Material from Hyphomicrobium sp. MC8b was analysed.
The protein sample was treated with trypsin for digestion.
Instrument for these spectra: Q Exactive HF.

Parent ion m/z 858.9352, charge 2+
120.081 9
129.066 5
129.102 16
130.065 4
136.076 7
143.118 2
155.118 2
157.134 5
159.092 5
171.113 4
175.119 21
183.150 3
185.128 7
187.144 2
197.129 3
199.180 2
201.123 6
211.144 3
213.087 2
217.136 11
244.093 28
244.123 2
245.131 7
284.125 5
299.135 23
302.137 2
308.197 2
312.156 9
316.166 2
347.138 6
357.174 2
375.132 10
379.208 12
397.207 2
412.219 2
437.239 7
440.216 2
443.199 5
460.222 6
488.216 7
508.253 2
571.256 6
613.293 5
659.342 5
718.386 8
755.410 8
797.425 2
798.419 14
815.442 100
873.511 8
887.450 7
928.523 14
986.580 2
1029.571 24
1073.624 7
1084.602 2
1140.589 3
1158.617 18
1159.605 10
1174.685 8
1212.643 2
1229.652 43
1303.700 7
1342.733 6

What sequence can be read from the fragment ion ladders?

Neutral precursor mass: 1715.856 Da, from m/z 858.9352 at charge 2+.

We read the y series from the C-terminus, starting from water plus a proton (19.018):
y1 175.119: +156.101 = R
y3 379.208: +204.089 = possibly F + G
y4 508.253: +129.045 = E
y6 718.386: +210.133 = possibly L/I + P
y7 815.442: +97.056 = P
y8 928.523: +113.081 = L/I
y9 1029.571: +101.048 = T
y10 1158.617: +129.046 = E
y11 1229.652: +71.035 = A
y12 1342.733: +113.081 = L/I
Final y -> MH+: 374.13 = residues left unassigned

Take a proton (1.007) as the start and read the b series from the N-terminus:
b? 129.066: +128.059 = possibly Q, or A + G
b? 244.093: +115.027 = D
b? 375.132: +131.039 = M
b? 488.216: +113.084 = L/I

Reading, N- to C-terminus: <128.059>DMLAETLP<210.133>E<204.089>R (unresolved stretches are given as masses). I and L are not distinguished.

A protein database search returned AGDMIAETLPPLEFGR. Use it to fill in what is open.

Gap 128.059 -> AG (128.059)
Gap 210.133 -> PL (210.137)
Gap 204.089 -> FG (204.090)
The whole peptide comes to 1715.855 Da, against 1715.856 measured.

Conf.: 0.99
Matched peaks: 175.119 [y1+ +R]; 379.208 [y3+ +FG]; 508.253 [y4+ +E]; 718.386 [y6+ +PL]; 815.442 [y7+ +P]; 928.523 [y8+ +L]; 1029.571 [y9+ +T]; 1158.617 [y10+ +E]; 1229.652 [y11+ +A]; 1342.733 [y12+ +I]; 129.066 [b2+ +AG]; 244.093 [b3+ +D]; 375.132 [b4+ +M]; 488.216 [b5+ +I]; 797.425 [y7-H2O+]; 798.419 [y7-NH3+]; 1140.589 [y10-H2O+]; 347.138 [a4+]; 460.222 [a5+]; 157.134 [int(IA-CO)]; 183.150 [int(LP-CO)]; 185.128 [int(IA)]; 211.144 [int(LP)]; 217.136 [int(MI-CO)]; 245.131 [int(MI)]; 308.197 [int(LPP)]; 316.166 [int(MIA)]; 437.239 [int(PPLE)]; 120.081 [immonium F]
Likely co-fragmented peptide: VSDLETSLATQLTALR/2 at m/z 859.47, with 302.137 [b3+]; 873.511 [y8+]; 1073.624 [y10+]; 1174.685 [y11+]